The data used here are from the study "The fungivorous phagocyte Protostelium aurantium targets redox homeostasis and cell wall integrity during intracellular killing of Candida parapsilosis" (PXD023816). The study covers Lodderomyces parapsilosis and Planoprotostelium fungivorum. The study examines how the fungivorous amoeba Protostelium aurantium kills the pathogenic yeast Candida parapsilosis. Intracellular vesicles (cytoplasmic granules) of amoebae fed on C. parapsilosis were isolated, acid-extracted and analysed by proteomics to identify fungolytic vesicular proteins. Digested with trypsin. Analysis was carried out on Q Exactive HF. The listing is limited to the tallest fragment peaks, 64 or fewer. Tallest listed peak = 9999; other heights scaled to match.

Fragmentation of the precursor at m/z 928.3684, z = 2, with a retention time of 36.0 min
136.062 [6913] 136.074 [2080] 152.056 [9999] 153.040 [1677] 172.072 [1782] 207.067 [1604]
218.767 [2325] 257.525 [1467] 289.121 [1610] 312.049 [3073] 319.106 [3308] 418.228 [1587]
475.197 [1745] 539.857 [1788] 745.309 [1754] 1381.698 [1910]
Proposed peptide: GNM[+15.9949]C[+57.0215]YSPSTYTC[+57.0215]GVDK [about even]
Ion assignments: 418.228 y4 | 172.072 b2 | 319.106 b3 | 136.074 immonium Y